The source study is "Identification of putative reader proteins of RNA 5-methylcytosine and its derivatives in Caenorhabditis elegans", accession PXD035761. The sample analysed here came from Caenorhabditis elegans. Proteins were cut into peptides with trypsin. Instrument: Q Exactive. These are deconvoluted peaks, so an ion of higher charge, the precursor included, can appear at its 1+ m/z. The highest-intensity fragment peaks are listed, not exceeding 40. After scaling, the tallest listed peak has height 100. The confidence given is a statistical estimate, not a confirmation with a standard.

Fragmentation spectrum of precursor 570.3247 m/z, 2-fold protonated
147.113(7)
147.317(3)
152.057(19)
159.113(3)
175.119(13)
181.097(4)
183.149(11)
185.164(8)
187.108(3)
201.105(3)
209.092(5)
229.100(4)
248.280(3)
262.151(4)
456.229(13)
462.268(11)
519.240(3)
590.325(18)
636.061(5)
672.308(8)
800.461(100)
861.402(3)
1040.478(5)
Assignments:
y1: 175.119
y2: 262.151
y4: 462.268
y5: 590.325
y7: 800.461
b2-H2O: 209.092
First choice: EPIPLQSISR
ID confidence: very high
PTMs: none; Molecular formula: C50H86N14O16; Calculated mass: 1138.6346 Da; Bonds covered: 5 of 9; Precursor neutral mass: 1138.635 Da; Order taken from the database: E1-I3, P4-L5, S7-I8